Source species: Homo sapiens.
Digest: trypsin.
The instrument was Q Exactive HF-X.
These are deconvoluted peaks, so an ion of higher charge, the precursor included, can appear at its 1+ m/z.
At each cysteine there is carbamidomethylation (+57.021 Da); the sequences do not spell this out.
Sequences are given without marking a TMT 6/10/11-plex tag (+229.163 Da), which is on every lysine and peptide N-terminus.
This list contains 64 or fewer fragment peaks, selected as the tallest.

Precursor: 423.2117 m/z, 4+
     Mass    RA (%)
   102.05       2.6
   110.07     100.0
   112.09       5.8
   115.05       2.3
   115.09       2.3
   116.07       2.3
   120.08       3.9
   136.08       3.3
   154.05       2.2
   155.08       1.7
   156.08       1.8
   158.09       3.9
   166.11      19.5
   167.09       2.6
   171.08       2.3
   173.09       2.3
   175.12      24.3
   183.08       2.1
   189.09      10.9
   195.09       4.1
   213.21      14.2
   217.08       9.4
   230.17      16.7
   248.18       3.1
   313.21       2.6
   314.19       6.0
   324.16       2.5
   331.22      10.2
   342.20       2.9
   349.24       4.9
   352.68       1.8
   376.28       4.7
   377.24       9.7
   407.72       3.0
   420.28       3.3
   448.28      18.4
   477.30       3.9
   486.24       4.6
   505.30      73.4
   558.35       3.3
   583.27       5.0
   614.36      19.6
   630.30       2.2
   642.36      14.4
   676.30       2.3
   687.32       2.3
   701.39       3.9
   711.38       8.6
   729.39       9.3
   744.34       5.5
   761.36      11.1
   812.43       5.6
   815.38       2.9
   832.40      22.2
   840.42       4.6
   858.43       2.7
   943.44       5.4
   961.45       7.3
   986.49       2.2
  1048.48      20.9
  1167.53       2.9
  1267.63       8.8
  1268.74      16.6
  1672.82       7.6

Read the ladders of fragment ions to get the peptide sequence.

The precursor, m/z 423.2117 with charge state 4+, has neutral mass 1688.818 Da.

With water plus a proton (19.018) as the starting point, the y ladder from the C-terminus reads:
y1 175.12: +156.10 = R
y2 331.22: +156.10 = R
y? 761.36: +430.14 = a stretch of undetermined residues
y? 832.40: +71.04 = A
y? 961.45: +129.05 = E
y? 1048.48: +87.03 = S
From: last y ion; to: whole peptide (MH+); difference: 641.34 = a stretch of undetermined residues

b ladder as read from the N-terminus, with a proton (1.007) as the base:
b1 377.24: +376.23 = F with the terminal +229.16
b2 448.28: +71.04 = A
b3 505.30: +57.02 = G
b4 642.36: +137.06 = H
b5 729.39: +87.03 = S
b6 858.43: +129.04 = E
b? 986.49: +128.06 = a gap consistent with Q, or A + G

Between the cleavages of b 986.49 and y 761.36, by the precursor mass: 57.02 = G
Between the cleavages of b 986.49 and y 331.22, by the precursor mass: 373.12 = a stretch of undetermined residues

Partial sequence: FAGHSEAG<373.12>RR.

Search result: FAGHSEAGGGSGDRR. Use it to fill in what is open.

373.12: GGSGD, 373.123 by calculation
Peptide mass: 1688.818 Da (calculated).

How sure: 99%
Matched peaks: immonium E = 102.05; immonium H = 110.07; immonium R-NH3 = 112.09; internal GG = 115.05; immonium F = 120.08; y1-NH3 = 158.09; y2 2+ = 166.11; internal GH-CO = 167.09; y1 = 175.12; internal SE-CO = 189.09; internal GH = 195.09; internal SE = 217.08; intact tag = 230.17; y2-H2O = 313.21; y2-NH3 = 314.19; y6 2+ = 324.16; y2 = 331.22; a1 = 349.24; y7 2+ = 352.68; b1 = 377.24; a2 = 420.28; b2 = 448.28; a3 = 477.30; y4-NH3 = 486.24; b3 = 505.30; a4 = 614.36; y6-NH3 = 630.30; b4 = 642.36; y7-NH3 = 687.32; a5 = 701.39; b5-H2O = 711.38; b5 = 729.39; y8-NH3 = 744.34; y8 = 761.36; y9-NH3 = 815.38; y9 = 832.40; b6-H2O = 840.42; b6 = 858.43; y10-H2O = 943.44; y10 = 961.45; b8 = 986.49; y11 = 1048.48; y12-H2O = 1167.53